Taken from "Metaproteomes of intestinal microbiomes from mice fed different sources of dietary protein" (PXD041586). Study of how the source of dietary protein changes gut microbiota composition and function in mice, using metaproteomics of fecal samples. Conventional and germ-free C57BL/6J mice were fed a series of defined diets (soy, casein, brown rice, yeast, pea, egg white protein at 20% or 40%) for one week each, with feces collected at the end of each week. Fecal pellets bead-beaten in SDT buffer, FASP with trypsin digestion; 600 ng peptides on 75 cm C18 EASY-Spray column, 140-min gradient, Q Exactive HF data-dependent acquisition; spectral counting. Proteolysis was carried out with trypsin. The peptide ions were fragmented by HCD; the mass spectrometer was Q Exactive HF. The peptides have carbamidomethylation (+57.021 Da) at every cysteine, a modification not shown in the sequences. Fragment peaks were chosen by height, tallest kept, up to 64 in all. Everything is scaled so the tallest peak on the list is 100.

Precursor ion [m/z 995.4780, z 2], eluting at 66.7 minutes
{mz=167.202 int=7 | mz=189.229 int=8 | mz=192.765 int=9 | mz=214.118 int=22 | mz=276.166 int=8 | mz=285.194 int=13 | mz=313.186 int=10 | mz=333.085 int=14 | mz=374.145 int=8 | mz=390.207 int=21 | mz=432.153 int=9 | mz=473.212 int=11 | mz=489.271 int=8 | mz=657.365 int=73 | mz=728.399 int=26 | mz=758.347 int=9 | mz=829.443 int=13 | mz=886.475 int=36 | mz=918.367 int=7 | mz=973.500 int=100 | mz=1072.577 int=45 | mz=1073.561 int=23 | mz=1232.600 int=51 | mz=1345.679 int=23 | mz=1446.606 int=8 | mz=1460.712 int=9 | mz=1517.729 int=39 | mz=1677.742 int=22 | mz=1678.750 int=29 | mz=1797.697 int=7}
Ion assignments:
- 276.17: y2 +TR
- 390.21: y3 +N
- 489.27: y4 +V
- 657.37: y6 +PA
- 728.40: y7 +A
- 829.44: y8 +T
- 886.48: y9 +G
- 973.50: y10 +S
- 1072.58: y11 +V
- 1232.60: y12 +C
- 1345.68: y13 +L
- 1460.71: y14 +D
- 1517.73: y15 +G
- 1677.74: y16 +C
- 214.12: b3 +GGV
- 313.19: b4 +V
- 473.21: b5 +C
- 758.35: b8 +GDL
- 918.37: b9 +C
- 333.09: CGD internal
- 432.15: VCGD internal
- 1678.75: y16 iso1
Plausible peptides:
1) GGVVCGDLCVSGTAPAVNTR | 0.99
Modifications: only the fixed ones
Precursor error: +0.3 ppm
Matched intensity: 88%
Cleavages seen: 15 of 19
From protein: Keratin, type II cuticular Hb6 (Krt86, P97861)
Position in protein: 433-452